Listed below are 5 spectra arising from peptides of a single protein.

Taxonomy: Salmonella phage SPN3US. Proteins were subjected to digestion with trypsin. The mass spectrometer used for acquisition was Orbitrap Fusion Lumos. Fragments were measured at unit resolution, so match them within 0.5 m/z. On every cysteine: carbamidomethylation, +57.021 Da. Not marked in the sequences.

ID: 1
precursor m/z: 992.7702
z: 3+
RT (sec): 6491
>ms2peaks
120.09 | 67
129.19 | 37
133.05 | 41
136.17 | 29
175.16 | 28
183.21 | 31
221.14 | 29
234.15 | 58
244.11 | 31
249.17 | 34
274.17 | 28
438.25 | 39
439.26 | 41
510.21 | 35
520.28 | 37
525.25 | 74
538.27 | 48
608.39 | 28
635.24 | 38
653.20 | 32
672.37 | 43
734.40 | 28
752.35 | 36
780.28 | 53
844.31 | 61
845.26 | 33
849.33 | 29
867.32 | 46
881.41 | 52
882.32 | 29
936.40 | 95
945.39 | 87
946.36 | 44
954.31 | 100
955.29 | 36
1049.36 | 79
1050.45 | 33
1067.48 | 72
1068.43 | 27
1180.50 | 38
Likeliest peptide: EGDHVDVDSILCTFTDNLTGDM[+15.9949]SGFSK (99%)
Ions assigned: {"234.15": "y2", "438.25": "y4", "525.25": "y5", "672.37": "y6", "844.31": "y8", "945.39": "y9", "439.26": "b4", "538.27": "b5", "653.20": "b6", "752.35": "b7", "867.32": "b8", "954.31": "b9", "1067.48": "b10", "1180.50": "b11", "129.19": "y1-H2O", "635.24": "b6-H2O", "734.40": "b7-H2O", "849.33": "b8-H2O", "936.40": "b9-H2O", "274.17": "a3", "120.09": "F immonium", "845.26": "y8+i", "946.36": "y9+i", "955.29": "b9+i", "1068.43": "b10+i"}

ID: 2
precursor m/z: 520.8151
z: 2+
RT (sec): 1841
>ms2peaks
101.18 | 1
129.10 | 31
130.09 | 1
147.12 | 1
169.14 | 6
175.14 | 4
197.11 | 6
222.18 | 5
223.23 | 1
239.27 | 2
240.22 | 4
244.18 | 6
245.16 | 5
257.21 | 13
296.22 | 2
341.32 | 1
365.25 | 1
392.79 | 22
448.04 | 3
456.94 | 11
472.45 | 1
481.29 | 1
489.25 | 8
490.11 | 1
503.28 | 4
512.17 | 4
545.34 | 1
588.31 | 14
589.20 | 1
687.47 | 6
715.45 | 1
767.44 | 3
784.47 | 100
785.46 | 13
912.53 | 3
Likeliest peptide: KKPVVGQER (99%)
Ions assigned: {"175.14": "y1", "489.25": "y4", "588.31": "y5", "687.47": "y6", "784.47": "y7", "392.79": "y7^2", "912.53": "y8", "456.94": "y8^2", "257.21": "b2", "767.44": "y7-NH3", "239.27": "b2-H2O", "240.22": "b2-NH3", "490.11": "y4+i", "589.20": "y5+i", "785.46": "y7+i"}

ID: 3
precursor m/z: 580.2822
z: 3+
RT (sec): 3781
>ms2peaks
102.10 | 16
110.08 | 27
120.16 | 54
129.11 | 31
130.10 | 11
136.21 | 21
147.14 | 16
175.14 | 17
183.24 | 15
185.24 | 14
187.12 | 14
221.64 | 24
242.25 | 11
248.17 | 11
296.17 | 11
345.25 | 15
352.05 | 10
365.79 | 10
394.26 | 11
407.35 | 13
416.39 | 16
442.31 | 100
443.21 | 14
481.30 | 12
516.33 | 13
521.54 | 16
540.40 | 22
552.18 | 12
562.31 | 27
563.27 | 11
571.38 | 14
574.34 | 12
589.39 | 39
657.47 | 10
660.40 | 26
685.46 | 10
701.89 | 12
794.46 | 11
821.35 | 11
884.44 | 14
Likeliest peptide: IKYDDGEEEAFPLGR (99%)
Ions assigned: {"175.14": "y1", "345.25": "y3", "442.31": "y4", "221.64": "y4^2", "589.39": "y5", "660.40": "y6", "242.25": "b2", "821.35": "b7", "540.40": "b9^2", "571.38": "y5-H2O", "574.34": "precursor-H2O^3", "120.16": "F immonium", "136.21": "Y immonium", "443.21": "y4+i"}

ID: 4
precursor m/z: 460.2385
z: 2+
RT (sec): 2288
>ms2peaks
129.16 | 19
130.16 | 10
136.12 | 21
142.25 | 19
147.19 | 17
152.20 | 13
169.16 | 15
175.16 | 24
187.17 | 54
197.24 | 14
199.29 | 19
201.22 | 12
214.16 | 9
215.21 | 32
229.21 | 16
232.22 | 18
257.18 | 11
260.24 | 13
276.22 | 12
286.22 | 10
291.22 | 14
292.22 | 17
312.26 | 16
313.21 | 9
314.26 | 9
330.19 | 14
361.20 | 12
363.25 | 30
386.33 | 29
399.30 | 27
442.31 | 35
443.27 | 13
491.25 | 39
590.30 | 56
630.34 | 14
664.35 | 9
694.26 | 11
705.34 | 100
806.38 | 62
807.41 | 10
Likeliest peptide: LTDVQMGR (99%)
Ions assigned: {"175.16": "y1", "232.22": "y2", "363.25": "y3", "491.25": "y4", "590.30": "y5", "705.34": "y6", "806.38": "y7", "215.21": "b2", "330.19": "b3", "214.16": "y2-H2O", "197.24": "b2-H2O", "312.26": "b3-H2O", "187.17": "a2", "807.41": "y7+i"}

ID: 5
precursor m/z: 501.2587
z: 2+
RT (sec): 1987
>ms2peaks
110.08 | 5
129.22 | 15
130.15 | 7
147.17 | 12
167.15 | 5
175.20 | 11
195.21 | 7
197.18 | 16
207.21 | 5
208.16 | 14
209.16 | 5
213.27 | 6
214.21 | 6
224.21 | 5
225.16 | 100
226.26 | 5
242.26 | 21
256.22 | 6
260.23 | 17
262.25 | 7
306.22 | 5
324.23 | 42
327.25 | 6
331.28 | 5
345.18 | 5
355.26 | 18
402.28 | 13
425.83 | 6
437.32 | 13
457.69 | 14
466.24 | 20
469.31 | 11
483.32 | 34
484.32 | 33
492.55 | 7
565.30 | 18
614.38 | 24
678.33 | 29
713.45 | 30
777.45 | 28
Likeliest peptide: SHVIVGM[+15.9949]DK (99%)
Ions assigned: {"147.17": "y1", "262.25": "y2", "466.24": "y4", "565.30": "y5", "678.33": "y6", "777.45": "y7", "457.69": "y8^2", "225.16": "b2", "324.23": "b3", "437.32": "b4", "129.22": "y1-H2O", "207.21": "b2-H2O", "208.16": "b2-NH3", "306.22": "b3-H2O", "197.18": "a2", "110.08": "H immonium"}

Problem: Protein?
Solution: Putative DNA-directed RNA polymerase beta subunit 5 (SPN3US_0241, G5DEY4).

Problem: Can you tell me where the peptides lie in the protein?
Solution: KKPVVGQER (83-91), LTDVQMGR (261-268), SHVIVGMDK (660-668), IKYDDGEEEAFPLGR (1078-1092), EGDHVDVDSILCTFTDNLTGDMSGFSK (1196-1222).

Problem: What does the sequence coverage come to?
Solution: 5% of the sequence (68 out of 1401 residues).